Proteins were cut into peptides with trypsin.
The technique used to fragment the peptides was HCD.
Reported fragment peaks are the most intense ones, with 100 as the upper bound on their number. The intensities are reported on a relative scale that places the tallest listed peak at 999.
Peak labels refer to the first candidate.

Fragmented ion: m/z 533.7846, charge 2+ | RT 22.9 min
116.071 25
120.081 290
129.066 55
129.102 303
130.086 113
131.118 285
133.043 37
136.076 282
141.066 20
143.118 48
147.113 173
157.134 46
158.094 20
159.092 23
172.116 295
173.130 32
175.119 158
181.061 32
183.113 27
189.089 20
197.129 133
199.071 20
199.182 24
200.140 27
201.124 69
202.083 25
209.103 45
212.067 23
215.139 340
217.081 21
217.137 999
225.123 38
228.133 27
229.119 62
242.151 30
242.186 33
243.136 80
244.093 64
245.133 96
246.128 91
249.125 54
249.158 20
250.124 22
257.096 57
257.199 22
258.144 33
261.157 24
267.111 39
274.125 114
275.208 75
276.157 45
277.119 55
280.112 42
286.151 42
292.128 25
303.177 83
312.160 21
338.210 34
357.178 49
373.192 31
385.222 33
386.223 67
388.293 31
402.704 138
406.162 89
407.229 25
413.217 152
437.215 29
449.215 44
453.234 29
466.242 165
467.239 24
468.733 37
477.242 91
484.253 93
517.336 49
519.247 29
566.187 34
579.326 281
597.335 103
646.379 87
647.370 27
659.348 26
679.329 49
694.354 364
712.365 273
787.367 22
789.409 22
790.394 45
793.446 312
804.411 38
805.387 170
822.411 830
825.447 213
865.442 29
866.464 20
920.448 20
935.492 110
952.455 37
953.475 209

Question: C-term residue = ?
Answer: K, that is, lysine.

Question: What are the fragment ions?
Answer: y1 +K (147.113), y2 +K (275.208), y3 +L (388.293), y4 +E (517.336), y5 +E (646.379), y6 +F (793.446), y7 +C[+57.0215] (953.475), y7++ (477.242), b2 +LC[+57.0215] (274.125), b7 (920.448), y1-H2O (129.102), y1-NH3 (130.086), y2-H2O (257.199), y7-NH3++ (468.733), a2 (246.128), imm. F (120.081), imm. C(cam) (133.043)

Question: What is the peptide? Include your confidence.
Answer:
1. LC[+57.0215]FEELKK (confidence 99%)
Probable co-eluting peptide: MIQDLYQR [z=2] - y1 (175.119), b2 (245.133), y2 (303.177), b3 (373.192), y3 (466.242), y4 (579.326), y5 (694.354), y6 (822.411), y7 (935.492)